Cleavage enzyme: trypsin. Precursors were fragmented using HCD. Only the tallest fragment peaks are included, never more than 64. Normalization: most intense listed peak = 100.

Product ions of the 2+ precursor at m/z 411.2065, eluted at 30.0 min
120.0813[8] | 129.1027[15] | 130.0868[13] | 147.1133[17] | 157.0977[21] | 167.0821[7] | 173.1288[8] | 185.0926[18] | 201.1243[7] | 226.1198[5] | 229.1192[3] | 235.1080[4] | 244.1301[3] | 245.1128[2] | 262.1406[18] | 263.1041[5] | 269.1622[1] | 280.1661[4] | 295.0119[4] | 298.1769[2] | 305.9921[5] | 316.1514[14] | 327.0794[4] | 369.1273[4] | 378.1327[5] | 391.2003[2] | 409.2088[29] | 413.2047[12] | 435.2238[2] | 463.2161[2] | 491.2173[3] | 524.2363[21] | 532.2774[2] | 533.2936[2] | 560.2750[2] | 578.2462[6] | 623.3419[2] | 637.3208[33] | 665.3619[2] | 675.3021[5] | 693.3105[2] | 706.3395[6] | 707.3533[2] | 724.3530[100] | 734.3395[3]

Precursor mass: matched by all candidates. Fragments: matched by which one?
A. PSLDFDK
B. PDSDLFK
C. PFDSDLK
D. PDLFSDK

Answer: A
Matching b and y ions: 11 for A, 3 for B, 3 for C and 5 for D.

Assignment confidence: 0.99
Ion assignments:
147.1133: y1+ +K
262.1406: y2+ +D
409.2088: y3+ +F
524.2363: y4+ +D
637.3208: y5+ +L
724.3530: y6+ +S
185.0926: b2+ +PS
298.1769: b3+ +L
413.2047: b4+ +D
560.2750: b5+ +F
675.3021: b6+ +D
129.1027: y1-H2O+
130.0868: y1-NH3+
244.1301: y2-H2O+
245.1128: y2-NH3+
391.2003: y3-H2O+
706.3395: y6-H2O+
167.0821: b2-H2O+
280.1661: b3-H2O+
157.0977: a2+
532.2774: a5+
173.1288: internal SL-CO
201.1243: internal SL
229.1192: internal LD
235.1080: internal DF-CO
263.1041: internal DF
316.1514: internal SLD
378.1327: internal DFD
491.2173: internal LDFD
120.0813: F immonium